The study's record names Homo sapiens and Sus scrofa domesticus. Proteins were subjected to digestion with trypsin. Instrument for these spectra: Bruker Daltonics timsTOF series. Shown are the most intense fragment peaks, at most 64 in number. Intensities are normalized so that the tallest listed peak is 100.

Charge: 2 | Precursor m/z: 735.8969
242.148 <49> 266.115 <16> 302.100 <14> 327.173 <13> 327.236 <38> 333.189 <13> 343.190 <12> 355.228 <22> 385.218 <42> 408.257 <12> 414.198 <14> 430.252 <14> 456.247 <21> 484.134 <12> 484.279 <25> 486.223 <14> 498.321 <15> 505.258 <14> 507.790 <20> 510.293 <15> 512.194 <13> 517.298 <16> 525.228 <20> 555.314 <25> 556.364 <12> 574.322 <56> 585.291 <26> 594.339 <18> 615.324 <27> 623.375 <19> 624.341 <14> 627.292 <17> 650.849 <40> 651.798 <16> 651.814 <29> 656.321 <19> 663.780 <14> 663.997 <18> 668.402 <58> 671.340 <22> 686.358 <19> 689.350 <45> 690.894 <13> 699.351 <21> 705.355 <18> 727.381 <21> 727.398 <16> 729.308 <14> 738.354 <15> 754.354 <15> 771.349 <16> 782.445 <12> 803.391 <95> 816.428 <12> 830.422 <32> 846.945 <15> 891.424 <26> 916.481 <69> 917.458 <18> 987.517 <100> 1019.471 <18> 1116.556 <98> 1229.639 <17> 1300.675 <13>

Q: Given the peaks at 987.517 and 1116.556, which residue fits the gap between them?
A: Here the gap is 129.039, a match for glutamate (E) with its residue mass of 129.043.

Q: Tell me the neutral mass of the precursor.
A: From (m/z − 1.00728) × 2 we get 1469.779 Da.

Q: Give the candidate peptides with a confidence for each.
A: VAAIEALNDGELQK
Certainty: confident

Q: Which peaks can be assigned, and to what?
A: 517.298 y4; 574.322 y5 +G; 689.350 y6 +D; 803.391 y7 +N; 916.481 y8 +L; 987.517 y9 +A; 1116.556 y10 +E; 1229.639 y11 +I; 615.324 y11^2+; 1300.675 y12 +A; 650.849 y12^2+; 686.358 y13^2+ +A; 242.148 b3 +VAA; 355.228 b4 +I; 484.279 b5 +E; 555.314 b6 +A; 668.402 b7 +L; 782.445 b8 +N; 671.340 y6-18; 727.381 p-17^2+; 302.100 internal DGE; 414.198 internal ALND